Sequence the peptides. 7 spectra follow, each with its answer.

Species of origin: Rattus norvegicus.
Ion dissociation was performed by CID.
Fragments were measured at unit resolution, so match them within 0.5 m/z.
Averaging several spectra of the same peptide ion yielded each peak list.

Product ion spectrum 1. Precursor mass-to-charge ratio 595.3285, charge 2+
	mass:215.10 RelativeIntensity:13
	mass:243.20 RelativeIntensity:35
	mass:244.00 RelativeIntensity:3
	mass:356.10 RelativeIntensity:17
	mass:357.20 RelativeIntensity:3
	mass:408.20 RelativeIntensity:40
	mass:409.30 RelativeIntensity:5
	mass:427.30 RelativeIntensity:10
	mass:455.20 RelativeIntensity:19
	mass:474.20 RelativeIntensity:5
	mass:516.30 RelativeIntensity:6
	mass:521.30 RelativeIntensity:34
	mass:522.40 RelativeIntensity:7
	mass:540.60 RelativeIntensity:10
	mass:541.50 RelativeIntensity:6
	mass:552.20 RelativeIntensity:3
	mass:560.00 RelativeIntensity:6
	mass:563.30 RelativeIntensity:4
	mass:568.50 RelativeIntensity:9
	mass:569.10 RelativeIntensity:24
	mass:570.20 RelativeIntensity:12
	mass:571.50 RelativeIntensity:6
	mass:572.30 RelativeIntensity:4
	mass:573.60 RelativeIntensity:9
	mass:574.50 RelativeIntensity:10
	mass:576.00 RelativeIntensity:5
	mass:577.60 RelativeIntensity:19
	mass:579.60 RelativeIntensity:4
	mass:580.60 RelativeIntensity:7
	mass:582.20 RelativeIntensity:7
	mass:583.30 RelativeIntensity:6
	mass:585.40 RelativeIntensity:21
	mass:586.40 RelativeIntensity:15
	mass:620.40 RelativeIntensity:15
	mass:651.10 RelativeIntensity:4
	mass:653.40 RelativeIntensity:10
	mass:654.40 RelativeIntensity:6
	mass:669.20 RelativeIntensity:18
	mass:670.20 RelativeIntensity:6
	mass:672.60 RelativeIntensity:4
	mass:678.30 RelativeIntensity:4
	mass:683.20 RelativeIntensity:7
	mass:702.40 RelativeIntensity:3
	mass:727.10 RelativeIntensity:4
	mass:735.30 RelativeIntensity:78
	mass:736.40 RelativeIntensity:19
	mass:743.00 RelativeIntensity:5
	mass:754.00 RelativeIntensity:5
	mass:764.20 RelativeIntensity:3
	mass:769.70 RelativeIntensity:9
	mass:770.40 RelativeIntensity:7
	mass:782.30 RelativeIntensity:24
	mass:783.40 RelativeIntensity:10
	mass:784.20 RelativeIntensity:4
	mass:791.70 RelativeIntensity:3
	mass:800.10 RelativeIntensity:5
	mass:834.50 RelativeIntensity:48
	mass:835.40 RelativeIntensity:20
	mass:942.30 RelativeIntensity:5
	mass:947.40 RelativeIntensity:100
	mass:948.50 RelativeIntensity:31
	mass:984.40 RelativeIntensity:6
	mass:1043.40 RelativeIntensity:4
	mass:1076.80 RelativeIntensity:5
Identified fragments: 215.10 a2; 243.20 b2; 356.10 b3; 357.20 b3 isotope; 408.20 y3; 409.30 y3 isotope; 427.30 a4; 455.20 b4; 474.20 y8++; 521.30 y4; 522.40 y4 isotope; 552.20 b5-H2O; 620.40 y5; 669.20 b6; 670.20 b6 isotope; 735.30 y6; 736.40 y6 isotope; 782.30 b7; 783.40 b7 isotope; 834.50 y7; 835.40 y7 isotope; 942.30 b8; 947.40 y8; 948.50 y8 isotope; 1043.40 b9
Interpretation: IELVDVLC(+57.02)TK
Posterior probability: 99%
Calculated mass: 1188.6424 Da
Residues whose order the peaks leave open: I1-E2

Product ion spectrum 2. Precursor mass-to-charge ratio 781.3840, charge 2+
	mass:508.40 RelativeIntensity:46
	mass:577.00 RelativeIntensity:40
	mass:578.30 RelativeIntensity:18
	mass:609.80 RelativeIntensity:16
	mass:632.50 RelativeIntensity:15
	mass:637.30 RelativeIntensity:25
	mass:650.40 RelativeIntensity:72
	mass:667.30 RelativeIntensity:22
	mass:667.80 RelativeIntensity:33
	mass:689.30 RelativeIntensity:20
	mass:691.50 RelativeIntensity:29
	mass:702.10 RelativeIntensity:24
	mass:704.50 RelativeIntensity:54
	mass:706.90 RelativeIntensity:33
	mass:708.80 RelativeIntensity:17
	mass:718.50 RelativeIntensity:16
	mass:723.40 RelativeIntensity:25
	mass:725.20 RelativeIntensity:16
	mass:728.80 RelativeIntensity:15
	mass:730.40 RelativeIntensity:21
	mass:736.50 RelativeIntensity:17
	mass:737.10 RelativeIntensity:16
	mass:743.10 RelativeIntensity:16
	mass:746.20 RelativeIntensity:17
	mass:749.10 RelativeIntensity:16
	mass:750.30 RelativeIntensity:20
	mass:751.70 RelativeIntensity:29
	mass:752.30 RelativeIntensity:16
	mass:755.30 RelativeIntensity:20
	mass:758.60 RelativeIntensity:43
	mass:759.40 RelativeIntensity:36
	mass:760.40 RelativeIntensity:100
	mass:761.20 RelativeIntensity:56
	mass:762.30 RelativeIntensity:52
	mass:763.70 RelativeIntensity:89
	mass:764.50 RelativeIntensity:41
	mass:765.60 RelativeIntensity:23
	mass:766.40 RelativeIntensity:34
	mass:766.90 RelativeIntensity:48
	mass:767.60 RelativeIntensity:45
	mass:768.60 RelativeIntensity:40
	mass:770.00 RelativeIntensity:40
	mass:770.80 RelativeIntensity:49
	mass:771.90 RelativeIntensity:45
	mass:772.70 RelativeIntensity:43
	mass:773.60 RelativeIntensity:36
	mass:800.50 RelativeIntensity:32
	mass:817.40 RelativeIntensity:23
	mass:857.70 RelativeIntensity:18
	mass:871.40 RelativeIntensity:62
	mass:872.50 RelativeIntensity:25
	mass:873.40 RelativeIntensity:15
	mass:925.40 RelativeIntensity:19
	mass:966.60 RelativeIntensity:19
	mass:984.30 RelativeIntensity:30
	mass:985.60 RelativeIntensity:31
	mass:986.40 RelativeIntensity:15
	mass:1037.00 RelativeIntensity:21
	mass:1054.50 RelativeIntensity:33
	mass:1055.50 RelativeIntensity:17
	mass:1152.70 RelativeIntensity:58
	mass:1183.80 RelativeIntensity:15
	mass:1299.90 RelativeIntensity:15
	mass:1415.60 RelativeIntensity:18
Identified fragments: 508.40 y4; 578.30 b4; 637.30 y5; 667.30 y10++; 691.50 b5; 800.50 y6; 871.40 y7; 872.50 y7 isotope; 925.40 b7; 984.30 y8; 1054.50 b8; 1055.50 b8 isotope; 1415.60 b11
Interpretation: LDYWLAYETIM(+15.99)K
Posterior probability: 99%
Calculated mass: 1560.7534 Da
Source protein: L-gulonolactone oxidase (Gulo, P10867)
Position in protein: 377-388
Residues whose order the peaks leave open: L1-D2, Y3-W4, T9-M11

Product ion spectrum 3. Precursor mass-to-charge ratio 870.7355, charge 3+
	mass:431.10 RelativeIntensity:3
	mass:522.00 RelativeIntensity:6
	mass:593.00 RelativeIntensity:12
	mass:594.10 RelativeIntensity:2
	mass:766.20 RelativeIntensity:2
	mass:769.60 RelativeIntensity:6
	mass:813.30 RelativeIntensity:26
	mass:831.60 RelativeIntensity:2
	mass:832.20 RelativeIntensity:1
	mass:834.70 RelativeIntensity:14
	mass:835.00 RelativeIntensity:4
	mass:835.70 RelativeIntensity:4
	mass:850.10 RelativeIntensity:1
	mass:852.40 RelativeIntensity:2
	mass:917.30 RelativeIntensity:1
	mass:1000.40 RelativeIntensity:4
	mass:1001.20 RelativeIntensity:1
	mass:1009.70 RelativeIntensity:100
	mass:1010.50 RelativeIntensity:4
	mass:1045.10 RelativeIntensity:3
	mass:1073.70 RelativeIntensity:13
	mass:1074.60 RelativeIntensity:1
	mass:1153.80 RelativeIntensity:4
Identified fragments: 522.00 b4; 593.00 b5; 594.10 b5 isotope; 766.20 y14++; 769.60 y22+++; 813.30 y23+++; 1009.70 y19++; 1045.10 y20++; 1073.70 y21++; 1153.80 y22++
Interpretation: (+42.01)-MMC(+57.02)GAPSATMPATTETQEIADKVK
Posterior probability: 90%
Calculated mass: 2609.1845 Da
Source protein: Cystatin-B (Cstb, P01041)
Position in protein: 1-24
Residues whose order the peaks leave open: P6-M10, P11-K24

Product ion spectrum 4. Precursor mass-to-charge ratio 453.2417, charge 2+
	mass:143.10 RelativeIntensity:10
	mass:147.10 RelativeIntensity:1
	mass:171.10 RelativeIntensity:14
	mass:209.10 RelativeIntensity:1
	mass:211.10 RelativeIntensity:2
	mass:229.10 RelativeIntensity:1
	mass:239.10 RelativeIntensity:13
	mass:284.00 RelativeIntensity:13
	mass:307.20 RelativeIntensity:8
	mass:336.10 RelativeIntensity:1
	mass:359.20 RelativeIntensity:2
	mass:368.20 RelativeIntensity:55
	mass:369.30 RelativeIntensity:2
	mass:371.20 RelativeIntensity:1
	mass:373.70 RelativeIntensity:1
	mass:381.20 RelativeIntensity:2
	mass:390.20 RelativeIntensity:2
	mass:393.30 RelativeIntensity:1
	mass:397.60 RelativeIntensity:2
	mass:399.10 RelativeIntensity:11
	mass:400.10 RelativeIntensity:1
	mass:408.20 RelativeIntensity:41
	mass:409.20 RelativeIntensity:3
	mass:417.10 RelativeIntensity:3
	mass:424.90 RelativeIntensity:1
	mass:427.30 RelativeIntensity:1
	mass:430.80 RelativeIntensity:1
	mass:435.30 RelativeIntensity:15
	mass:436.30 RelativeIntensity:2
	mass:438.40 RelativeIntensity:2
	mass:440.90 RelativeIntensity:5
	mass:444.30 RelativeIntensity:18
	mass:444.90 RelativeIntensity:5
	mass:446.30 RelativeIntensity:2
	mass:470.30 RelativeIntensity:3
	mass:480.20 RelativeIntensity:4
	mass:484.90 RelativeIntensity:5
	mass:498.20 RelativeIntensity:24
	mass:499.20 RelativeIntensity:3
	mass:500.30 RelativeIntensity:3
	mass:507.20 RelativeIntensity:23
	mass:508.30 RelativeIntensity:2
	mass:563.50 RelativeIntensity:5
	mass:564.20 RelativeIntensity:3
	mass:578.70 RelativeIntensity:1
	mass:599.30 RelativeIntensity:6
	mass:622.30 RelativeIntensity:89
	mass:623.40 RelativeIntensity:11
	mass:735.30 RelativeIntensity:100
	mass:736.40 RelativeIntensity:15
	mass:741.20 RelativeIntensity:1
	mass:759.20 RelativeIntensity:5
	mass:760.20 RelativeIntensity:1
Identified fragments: 143.10 a2; 171.10 b2; 284.00 b3; 368.20 y7++; 390.20 y4-H2O; 399.10 b4; 400.10 b4 isotope; 408.20 y4; 409.20 y4 isotope; 444.30 prec-H2O++; 470.30 a5; 480.20 b5-H2O; 498.20 b5; 499.20 b5 isotope; 507.20 y5; 508.30 y5 isotope; 622.30 y6; 623.40 y6 isotope; 735.30 y7; 736.40 y7 isotope; 759.20 b8; 760.20 b8 isotope
Interpretation: LGLDVCSAK
Posterior probability: 98%
Calculated mass: 904.4688 Da
Residues whose order the peaks leave open: L1-G2, C6-A8

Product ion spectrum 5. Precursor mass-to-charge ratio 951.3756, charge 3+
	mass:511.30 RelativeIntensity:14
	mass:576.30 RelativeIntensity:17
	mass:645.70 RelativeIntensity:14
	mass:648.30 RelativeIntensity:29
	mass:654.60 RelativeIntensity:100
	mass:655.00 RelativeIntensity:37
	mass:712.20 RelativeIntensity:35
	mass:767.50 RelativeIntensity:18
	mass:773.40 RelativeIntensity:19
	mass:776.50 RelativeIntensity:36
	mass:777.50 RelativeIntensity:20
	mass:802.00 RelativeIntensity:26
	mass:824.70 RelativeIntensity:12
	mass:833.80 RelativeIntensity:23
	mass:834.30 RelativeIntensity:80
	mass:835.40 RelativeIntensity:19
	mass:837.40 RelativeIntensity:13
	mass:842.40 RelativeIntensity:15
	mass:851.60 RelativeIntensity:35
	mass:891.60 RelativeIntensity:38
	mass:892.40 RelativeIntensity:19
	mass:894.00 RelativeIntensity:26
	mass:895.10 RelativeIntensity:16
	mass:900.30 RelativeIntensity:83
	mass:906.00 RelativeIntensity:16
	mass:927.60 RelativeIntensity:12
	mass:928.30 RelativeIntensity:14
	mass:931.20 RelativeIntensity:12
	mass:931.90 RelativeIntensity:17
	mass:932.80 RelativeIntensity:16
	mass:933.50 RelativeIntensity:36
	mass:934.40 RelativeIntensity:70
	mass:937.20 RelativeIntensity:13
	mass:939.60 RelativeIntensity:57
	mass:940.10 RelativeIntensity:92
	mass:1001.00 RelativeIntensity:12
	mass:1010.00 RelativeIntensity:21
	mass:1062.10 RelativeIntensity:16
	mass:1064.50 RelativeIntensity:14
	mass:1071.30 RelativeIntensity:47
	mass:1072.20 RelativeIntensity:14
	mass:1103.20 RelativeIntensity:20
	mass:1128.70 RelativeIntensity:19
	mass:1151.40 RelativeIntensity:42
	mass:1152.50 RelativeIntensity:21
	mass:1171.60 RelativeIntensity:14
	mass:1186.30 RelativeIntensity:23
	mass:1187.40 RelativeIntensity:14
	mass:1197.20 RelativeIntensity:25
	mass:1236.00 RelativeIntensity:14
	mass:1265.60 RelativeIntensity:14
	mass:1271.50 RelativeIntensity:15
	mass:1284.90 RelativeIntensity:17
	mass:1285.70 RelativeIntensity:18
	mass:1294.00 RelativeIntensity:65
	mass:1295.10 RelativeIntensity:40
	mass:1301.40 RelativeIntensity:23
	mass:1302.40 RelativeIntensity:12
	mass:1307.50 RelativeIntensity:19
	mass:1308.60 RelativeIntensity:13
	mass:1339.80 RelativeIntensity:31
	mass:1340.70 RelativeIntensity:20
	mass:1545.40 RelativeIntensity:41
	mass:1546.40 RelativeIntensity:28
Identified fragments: 511.30 y4; 576.30 y10++; 648.30 y5; 654.60 y12++; 712.20 b6; 773.40 b13++; 776.50 y14++; 802.00 b14++; 833.80 y15++; 834.30 y7; 835.40 y7 isotope; 842.40 b15-H2O++; 851.60 b15++; 891.60 y16++; 928.30 a8; 1001.00 b18-H2O++; 1010.00 b18++; 1064.50 y9; 1071.30 b9; 1072.20 b9 isotope; 1128.70 y20++; 1151.40 y10; 1152.50 y10 isotope; 1171.60 b21++; 1186.30 b10; 1187.40 b10 isotope; 1197.20 y21++; 1265.60 y22++; 1294.00 y23++; 1301.40 b11; 1302.40 b11 isotope; 1307.50 y12; 1308.60 y12 isotope; 1339.80 b24++; 1545.40 b13; 1546.40 b13 isotope
Interpretation: HQGHHDEDDDDEDGVSTEGEHQAHR
Posterior probability: 99%
Calculated mass: 2851.1050 Da
Residues whose order the peaks leave open: H1-Q2, E7-D9, E12-D13, T17-E18, G19-E20, Q22-H24

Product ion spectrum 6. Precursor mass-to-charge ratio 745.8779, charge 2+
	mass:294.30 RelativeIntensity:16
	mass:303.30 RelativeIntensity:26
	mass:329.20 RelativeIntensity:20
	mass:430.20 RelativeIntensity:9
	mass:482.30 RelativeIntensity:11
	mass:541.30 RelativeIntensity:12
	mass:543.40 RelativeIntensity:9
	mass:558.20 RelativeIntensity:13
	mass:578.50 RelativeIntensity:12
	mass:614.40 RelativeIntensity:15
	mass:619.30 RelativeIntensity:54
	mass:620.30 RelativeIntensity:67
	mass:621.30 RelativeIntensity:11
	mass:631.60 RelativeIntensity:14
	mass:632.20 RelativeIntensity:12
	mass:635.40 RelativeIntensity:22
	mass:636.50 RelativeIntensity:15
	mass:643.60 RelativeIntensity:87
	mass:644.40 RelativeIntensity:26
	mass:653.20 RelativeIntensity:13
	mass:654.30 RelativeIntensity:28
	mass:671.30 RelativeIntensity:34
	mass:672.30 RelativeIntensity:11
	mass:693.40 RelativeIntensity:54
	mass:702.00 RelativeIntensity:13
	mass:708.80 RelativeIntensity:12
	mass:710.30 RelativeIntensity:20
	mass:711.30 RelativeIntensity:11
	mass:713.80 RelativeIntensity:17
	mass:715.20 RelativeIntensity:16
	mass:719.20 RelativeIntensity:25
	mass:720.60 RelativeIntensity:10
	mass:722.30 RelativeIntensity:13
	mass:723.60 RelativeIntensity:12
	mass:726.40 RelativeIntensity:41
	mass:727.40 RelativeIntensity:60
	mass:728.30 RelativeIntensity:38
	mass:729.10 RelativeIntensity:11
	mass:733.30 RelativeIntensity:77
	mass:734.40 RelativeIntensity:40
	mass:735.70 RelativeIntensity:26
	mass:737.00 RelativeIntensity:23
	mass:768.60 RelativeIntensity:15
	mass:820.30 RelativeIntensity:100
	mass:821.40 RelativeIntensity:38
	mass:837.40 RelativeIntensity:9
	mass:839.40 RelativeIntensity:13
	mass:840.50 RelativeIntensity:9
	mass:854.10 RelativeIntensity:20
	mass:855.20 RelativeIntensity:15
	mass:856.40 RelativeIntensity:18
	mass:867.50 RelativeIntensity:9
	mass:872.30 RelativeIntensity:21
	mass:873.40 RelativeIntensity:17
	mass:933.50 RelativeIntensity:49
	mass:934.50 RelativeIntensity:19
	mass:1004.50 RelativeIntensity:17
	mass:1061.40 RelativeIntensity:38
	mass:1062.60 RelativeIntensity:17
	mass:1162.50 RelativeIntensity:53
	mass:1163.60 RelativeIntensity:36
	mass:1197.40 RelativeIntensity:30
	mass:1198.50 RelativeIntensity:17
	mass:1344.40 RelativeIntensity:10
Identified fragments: 294.30 y2; 329.20 b3; 430.20 b4; 541.30 b6-NH3; 558.20 b6; 619.30 y5; 653.20 b7-H2O; 654.30 b7-NH3; 671.30 b7; 672.30 b7 isotope; 715.20 y6-H2O; 733.30 y6; 734.40 y6 isotope; 737.00 prec-H2O++; 820.30 y7; 821.40 y7 isotope; 872.30 b9; 933.50 y8; 934.50 y8 isotope; 1004.50 y9; 1061.40 y10; 1062.60 y10 isotope; 1162.50 y11; 1163.60 y11 isotope; 1197.40 b12; 1198.50 b12 isotope; 1344.40 b13
Interpretation: NDVTGALSNPEVFK
Posterior probability: 99%
Calculated mass: 1489.7413 Da
Source protein: Ribosyldihydronicotinamide dehydrogenase [quinone] (Nqo2, Q6AY80)
Position in protein: 54-67
Residues whose order the peaks leave open: N1-V3, P10-V12

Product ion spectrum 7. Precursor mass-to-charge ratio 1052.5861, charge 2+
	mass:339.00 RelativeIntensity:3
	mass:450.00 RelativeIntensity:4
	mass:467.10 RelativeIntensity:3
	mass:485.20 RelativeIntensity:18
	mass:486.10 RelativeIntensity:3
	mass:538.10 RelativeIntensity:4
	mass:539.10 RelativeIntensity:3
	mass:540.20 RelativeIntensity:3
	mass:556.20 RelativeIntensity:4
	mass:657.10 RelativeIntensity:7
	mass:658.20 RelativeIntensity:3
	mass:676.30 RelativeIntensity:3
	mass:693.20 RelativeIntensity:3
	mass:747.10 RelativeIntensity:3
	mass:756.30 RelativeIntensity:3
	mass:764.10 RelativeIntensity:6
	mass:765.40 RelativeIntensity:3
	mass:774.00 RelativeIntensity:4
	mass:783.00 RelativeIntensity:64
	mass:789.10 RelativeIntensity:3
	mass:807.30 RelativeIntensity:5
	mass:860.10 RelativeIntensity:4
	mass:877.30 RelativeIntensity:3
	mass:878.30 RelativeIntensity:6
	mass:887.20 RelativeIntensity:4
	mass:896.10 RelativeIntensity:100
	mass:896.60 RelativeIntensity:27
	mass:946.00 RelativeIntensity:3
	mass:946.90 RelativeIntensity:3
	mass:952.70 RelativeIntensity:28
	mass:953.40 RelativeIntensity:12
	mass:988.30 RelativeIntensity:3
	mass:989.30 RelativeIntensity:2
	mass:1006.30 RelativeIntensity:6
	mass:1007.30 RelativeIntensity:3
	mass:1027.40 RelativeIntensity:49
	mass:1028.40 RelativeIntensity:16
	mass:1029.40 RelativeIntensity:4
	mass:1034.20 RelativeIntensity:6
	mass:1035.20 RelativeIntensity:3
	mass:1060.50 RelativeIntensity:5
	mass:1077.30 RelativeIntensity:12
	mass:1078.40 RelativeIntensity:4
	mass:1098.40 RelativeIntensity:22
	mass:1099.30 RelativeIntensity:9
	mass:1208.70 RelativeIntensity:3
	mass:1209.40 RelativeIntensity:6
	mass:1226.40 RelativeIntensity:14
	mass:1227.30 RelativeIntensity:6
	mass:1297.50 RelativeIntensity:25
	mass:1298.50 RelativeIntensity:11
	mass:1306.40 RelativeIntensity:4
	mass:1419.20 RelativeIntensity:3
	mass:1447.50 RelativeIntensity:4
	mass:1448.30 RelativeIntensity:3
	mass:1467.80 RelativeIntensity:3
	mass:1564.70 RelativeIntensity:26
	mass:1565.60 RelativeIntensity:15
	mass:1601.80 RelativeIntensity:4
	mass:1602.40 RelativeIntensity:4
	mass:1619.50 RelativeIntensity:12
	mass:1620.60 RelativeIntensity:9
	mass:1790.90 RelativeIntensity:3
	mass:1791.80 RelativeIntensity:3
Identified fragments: 467.10 y4-H2O; 485.20 y4; 486.10 y4 isotope; 538.10 y5-H2O; 540.20 b5; 556.20 y5; 657.10 y6; 658.20 y6 isotope; 676.30 b7-H2O; 756.30 y7; 783.00 y16++; 807.30 b8; 878.30 b9; 896.10 y18++; 952.70 y19++; 988.30 b10-H2O; 1006.30 b10; 1007.30 b10 isotope; 1027.40 y10; 1028.40 y10 isotope; 1060.50 b11-NH3; 1077.30 b11; 1078.40 b11 isotope; 1098.40 y11; 1099.30 y11 isotope; 1209.40 y12-NH3; 1226.40 y12; 1227.30 y12 isotope; 1297.50 y13; 1298.50 y13 isotope; 1447.50 b15; 1448.30 b15 isotope; 1467.80 y15; 1564.70 y16; 1565.60 y16 isotope; 1601.80 b17-H2O; 1619.50 b17; 1620.60 b17 isotope; 1790.90 y18; 1791.80 y18 isotope
Interpretation: ISLPEPGLAQAPSSVTAPQIK
Posterior probability: 99%
Calculated mass: 2103.1576 Da
Source protein: Protein piccolo (Pclo, Q9JKS6)
Position in protein: 2279-2299
Residues whose order the peaks leave open: I1-S2, P4-E5, G7-L8, P12-S14, P18-K21